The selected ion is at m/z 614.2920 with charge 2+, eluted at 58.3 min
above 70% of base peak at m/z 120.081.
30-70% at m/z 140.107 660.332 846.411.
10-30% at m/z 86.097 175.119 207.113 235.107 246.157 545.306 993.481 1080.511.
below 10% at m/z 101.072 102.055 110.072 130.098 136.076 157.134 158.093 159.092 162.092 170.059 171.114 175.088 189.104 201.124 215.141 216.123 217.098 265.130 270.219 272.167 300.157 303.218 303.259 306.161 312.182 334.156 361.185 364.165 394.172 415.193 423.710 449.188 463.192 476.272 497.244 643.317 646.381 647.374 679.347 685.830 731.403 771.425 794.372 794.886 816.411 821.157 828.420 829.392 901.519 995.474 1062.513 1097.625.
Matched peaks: 175.119: y1 | 246.157: y2 | 361.185: y3 | 545.306: y4 | 660.332: y5 | 846.411: y6 | 423.710: y6(2+) | 993.481: y7 | 497.244: y7(2+) | 1080.511: y8 | 235.107: b2 | 158.093: y1-NH3 | 829.392: y6-NH3 | 415.193: y6-NH3(2+) | 217.098: b2-H2O | 364.165: b3-H2O | 207.113: a2 | 300.157: int(DK[+56.0262]) | 306.161: int(FW-CO) | 334.156: int(FW) | 120.081: imm F | 159.092: imm W
Proposed peptides:
1) FSFWDK[+56.0262]DAR: good, 90%
Modifications: propionylation on K6; Explained intensity: 72%; Bond coverage: 8 of 8

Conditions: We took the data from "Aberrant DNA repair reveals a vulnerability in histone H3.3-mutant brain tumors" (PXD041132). This one is from Homo sapiens. The sample: strain: U2OS; material: cells (histone gel bands from total extract). Enzyme: trypsin. Instrument = Q Exactive HF; fragmentation = HCD.